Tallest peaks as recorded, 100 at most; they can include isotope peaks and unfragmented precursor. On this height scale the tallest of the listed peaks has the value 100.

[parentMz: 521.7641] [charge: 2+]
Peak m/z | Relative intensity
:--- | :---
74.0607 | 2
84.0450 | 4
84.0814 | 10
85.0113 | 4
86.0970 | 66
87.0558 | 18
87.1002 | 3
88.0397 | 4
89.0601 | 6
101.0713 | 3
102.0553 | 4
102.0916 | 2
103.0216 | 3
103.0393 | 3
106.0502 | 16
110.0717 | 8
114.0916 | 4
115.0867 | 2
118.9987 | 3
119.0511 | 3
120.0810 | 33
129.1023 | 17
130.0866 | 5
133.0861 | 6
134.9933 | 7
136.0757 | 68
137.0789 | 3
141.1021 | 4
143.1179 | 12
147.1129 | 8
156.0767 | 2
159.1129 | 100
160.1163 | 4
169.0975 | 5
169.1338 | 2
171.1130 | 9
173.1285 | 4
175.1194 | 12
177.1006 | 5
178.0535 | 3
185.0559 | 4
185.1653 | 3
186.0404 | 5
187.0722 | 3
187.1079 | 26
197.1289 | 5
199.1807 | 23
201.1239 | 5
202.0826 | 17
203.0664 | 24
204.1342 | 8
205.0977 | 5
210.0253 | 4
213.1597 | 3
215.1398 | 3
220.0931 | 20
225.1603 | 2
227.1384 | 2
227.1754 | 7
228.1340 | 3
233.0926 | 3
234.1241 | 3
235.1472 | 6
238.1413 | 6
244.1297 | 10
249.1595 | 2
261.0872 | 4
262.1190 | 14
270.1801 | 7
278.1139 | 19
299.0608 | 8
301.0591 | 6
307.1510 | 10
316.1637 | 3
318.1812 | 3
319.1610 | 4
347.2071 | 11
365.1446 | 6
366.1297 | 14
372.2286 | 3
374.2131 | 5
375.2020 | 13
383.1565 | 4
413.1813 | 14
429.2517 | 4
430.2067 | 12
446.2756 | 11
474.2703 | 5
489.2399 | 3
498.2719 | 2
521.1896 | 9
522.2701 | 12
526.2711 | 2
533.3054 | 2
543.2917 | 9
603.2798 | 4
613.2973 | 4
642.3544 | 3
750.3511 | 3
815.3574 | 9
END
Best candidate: SVGFGLVYNS - 0.98
Chemical formula: C48H71N11O15; Error: +0.5 ppm; Matched intensity: 60%; Bonds covered: 5 of 9; From protein: Small ribosomal subunit protein eS24A (RPS24A, P0CX31); Taxon: Saccharomyces cerevisiae
Fragment ions:
mz,ion
86.0970,immonium L/I
87.0558,immonium N
87.1002,immonium L/I isotope
88.0397,y1-H2O
106.0502,y1
120.0810,immonium F
136.0757,immonium Y
137.0789,immonium Y isotope
143.1179,internal-GL-CO
159.1129,a2
160.1163,a2 isotope
169.0975,b2-H2O
171.1130,internal-GL
177.1006,internal-GF-CO
185.1653,internal-LV-CO
187.1079,b2
202.0826,y2-H2O
203.0664,y2-NH3
205.0977,internal-GF
213.1597,internal-LV
220.0931,y2
244.1297,b3
262.1190,internal-GFG
270.1801,internal-GLV
278.1139,internal-YN
318.1812,internal-FGL
365.1446,y3-H2O
366.1297,y3-NH3
375.2020,internal-GFGL
383.1565,y3
430.2067,b5-H2O
543.2917,b6-H2O

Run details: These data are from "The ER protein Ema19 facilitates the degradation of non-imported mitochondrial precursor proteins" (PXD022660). Species in the dataset: Chlamydomonas reinhardtii and Saccharomyces cerevisiae. The study asks how the ER membrane protein Ema19 affects the fate of mitochondrial precursor proteins that fail to be imported in yeast. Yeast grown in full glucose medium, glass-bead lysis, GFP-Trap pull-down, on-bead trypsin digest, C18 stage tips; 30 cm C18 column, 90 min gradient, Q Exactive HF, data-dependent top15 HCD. Experimental condition: material: cell lysate; medium: full medium with 2% glucose; extract: GFP-Trap co-immunoprecipitation, on-bead tryptic digest. The digesting enzyme was trypsin. Recorded on Q Exactive HF. Multiply charged fragments may be listed at their singly charged m/z, since the data were charge-deconvoluted.